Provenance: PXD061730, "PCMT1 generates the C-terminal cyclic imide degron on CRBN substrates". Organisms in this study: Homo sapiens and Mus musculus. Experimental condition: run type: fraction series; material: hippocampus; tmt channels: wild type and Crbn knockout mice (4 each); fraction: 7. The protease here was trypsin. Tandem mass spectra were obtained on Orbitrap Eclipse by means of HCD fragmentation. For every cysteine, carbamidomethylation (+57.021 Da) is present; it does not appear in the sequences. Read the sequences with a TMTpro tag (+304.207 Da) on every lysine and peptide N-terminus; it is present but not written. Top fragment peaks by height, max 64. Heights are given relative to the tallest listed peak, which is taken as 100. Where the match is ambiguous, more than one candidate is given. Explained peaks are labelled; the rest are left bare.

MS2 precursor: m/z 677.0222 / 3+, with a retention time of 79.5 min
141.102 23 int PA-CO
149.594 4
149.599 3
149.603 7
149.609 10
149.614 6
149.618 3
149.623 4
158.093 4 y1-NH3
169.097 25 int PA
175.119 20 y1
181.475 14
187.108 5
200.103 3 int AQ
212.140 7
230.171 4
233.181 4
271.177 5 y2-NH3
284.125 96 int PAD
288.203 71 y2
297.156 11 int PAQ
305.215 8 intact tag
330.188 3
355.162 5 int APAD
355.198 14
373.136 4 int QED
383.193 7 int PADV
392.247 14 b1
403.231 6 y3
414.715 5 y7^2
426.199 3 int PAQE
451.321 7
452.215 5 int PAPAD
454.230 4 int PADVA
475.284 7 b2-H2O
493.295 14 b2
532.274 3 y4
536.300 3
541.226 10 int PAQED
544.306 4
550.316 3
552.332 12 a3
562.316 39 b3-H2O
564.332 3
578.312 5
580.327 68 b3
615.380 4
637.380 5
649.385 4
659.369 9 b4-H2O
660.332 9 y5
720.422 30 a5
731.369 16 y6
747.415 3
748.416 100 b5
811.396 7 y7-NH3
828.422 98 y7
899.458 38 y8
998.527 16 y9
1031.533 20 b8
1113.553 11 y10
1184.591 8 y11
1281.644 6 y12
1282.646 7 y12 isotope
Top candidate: STSPAPADVAPAQEDLR
Estimated confidence: 99%
PTMs: only the fixed ones | Calculated monoisotopic mass: 2028.0448 Da | Backbone bonds with an ion: 15 of 16 | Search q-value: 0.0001 | Source protein: Ras GTPase-activating protein-binding protein 1 (G3bp1, P97855) | Protein positions: 229-245 | Measured neutral mass: 2028.045 Da